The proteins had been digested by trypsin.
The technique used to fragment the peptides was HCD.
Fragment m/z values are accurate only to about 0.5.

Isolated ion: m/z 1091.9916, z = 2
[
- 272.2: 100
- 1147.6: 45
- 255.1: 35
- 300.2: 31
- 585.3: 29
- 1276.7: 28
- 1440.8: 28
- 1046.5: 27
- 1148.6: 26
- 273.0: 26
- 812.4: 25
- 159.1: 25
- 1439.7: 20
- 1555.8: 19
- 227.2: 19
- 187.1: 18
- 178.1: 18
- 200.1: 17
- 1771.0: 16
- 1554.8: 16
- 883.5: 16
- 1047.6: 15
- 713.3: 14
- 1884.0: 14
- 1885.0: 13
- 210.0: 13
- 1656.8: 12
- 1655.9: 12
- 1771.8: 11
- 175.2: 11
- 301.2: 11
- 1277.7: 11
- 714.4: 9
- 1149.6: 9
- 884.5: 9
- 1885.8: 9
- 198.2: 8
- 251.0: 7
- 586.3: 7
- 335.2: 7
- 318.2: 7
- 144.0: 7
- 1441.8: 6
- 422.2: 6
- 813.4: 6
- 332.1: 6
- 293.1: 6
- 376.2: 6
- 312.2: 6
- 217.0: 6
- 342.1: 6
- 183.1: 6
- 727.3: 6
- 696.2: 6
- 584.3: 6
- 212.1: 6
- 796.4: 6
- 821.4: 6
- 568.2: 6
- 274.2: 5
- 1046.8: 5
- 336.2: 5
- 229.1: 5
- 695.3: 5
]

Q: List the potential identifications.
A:
* WIIDTDYETYAVQYSC[+57.0215]R	99%

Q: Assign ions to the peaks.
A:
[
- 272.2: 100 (a2)
- 1147.6: 45 (y9)
- 255.1: 35 (none)
- 300.2: 31 (b2)
- 585.3: 29 (y4)
- 1276.7: 28 (y10)
- 1440.8: 28 (none)
- 1046.5: 27 (y8)
- 1148.6: 26 (y9 iso1)
- 273.0: 26 (none)
- 812.4: 25 (y6)
- 159.1: 25 (none)
- 1439.7: 20 (y11)
- 1555.8: 19 (none)
- 227.2: 19 (none)
- 187.1: 18 (none)
- 178.1: 18 (none)
- 200.1: 17 (none)
- 1771.0: 16 (y14)
- 1554.8: 16 (y12)
- 883.5: 16 (y7)
- 1047.6: 15 (none)
- 713.3: 14 (y5)
- 1884.0: 14 (y15)
- 1885.0: 13 (y15 iso1)
- 210.0: 13 (none)
- 1656.8: 12 (y13 iso1)
- 1655.9: 12 (y13)
- 1771.8: 11 (y14 iso1)
- 175.2: 11 (y1)
- 301.2: 11 (none)
- 1277.7: 11 (y10 iso1)
- 714.4: 9 (none)
- 1149.6: 9 (none)
- 884.5: 9 (y7 iso1)
- 1885.8: 9 (none)
- 198.2: 8 (none)
- 251.0: 7 (none)
- 586.3: 7 (y4 iso1)
- 335.2: 7 (y2)
- 318.2: 7 (y2-NH3)
- 144.0: 7 (none)
- 1441.8: 6 (none)
- 422.2: 6 (y3)
- 813.4: 6 (y6 iso1)
- 332.1: 6 (none)
- 293.1: 6 (none)
- 376.2: 6 (none)
- 312.2: 6 (none)
- 217.0: 6 (none)
- 342.1: 6 (none)
- 183.1: 6 (none)
- 727.3: 6 (none)
- 696.2: 6 (y5-NH3)
- 584.3: 6 (none)
- 212.1: 6 (none)
- 796.4: 6 (none)
- 821.4: 6 (none)
- 568.2: 6 (y4-NH3)
- 274.2: 5 (none)
- 1046.8: 5 (none)
- 336.2: 5 (none)
- 229.1: 5 (none)
- 695.3: 5 (y5-H2O)
]